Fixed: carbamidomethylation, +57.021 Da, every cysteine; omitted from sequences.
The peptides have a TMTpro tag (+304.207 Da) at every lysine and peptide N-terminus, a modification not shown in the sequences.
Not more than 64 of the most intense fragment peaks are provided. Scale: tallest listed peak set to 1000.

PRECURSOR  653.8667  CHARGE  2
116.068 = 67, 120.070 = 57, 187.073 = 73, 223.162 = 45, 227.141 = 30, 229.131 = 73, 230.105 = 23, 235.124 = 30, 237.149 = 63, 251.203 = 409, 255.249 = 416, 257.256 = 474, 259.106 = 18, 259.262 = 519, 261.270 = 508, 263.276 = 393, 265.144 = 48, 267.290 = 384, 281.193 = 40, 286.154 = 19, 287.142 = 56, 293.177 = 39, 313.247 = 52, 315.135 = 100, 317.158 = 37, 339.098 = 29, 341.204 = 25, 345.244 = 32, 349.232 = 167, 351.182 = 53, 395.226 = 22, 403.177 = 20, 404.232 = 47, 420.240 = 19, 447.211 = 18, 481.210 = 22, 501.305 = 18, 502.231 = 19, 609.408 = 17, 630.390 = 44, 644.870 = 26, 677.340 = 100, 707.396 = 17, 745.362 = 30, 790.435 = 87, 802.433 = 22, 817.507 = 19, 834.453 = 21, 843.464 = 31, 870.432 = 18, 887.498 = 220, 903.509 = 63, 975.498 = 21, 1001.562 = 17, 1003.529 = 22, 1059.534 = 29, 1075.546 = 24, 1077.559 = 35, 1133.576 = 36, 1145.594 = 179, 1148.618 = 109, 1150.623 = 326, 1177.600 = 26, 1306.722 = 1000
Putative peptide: unassigned

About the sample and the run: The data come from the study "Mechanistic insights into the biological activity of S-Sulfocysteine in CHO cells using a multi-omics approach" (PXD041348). The specimen is from Cricetulus griseus. The sample: run type: fraction series; strain: CHO-K1 GS; material: cells; extract: tryptic peptides, high pH reversed-phase fraction; fraction: fraction 1. Proteolysis was carried out with trypsin. Instrument used: timsTOF Pro.